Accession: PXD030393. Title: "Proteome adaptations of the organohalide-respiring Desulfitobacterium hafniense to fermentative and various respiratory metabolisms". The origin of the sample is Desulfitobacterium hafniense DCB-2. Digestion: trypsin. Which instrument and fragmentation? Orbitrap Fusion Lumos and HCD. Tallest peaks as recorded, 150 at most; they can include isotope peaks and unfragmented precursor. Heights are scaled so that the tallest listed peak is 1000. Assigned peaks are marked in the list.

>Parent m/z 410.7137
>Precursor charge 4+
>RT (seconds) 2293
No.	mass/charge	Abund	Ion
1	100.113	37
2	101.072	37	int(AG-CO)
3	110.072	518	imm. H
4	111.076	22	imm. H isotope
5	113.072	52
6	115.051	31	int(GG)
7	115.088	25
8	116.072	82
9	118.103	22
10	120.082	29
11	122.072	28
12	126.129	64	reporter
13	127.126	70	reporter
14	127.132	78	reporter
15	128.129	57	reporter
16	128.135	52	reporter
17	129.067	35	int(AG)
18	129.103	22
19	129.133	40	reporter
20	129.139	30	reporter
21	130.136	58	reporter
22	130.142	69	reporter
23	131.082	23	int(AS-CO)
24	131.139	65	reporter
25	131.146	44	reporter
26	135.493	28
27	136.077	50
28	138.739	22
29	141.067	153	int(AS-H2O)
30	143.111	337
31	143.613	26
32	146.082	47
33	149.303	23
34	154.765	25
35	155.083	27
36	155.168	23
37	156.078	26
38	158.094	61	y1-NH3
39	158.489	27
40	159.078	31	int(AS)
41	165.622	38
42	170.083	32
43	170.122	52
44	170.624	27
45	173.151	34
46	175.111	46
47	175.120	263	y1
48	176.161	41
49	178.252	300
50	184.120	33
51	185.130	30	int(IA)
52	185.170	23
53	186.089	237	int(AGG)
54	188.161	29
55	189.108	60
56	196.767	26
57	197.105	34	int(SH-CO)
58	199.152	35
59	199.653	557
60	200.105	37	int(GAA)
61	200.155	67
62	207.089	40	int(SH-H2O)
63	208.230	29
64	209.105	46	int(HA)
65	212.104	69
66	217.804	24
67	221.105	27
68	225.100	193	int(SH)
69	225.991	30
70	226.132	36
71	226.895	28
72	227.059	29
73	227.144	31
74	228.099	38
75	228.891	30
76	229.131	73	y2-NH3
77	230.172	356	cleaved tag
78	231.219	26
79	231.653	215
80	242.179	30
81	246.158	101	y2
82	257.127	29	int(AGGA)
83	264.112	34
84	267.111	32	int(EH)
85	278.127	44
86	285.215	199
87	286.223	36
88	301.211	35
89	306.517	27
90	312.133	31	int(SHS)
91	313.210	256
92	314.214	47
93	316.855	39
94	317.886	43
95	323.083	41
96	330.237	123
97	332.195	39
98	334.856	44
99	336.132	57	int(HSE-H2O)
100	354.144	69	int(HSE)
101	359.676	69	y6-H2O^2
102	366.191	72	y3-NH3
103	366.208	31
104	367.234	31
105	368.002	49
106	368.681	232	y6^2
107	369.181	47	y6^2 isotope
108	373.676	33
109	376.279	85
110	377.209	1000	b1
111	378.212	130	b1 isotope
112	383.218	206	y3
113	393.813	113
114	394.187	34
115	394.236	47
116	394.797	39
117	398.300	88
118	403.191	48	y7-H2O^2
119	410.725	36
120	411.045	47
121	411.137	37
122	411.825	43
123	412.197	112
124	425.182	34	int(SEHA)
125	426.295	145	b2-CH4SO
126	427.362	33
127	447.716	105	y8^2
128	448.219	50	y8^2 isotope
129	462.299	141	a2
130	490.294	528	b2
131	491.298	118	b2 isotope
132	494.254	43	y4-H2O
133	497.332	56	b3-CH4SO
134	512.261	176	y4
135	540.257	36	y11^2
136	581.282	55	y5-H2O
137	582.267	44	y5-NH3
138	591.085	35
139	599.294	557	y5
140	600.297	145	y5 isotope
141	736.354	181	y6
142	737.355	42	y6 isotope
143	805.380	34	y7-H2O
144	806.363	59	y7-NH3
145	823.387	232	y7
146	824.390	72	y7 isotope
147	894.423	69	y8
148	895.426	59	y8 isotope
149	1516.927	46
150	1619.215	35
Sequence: [TMT6plex]-M[Oxidation]IAGGAASHSEHAR
Certainty: 99%
Chemical formula: C64[13C]4H111N22[15N]O22S
Error: +9.6 ppm
Bond coverage: 11 of 13
Protein: Carbon monoxide dehydrogenase (Dhaf_2798, B8FXA3)
Organism: Desulfitobacterium hafniense
Measured neutral mass: 1638.826 Da
Order taken from the database: G4-A6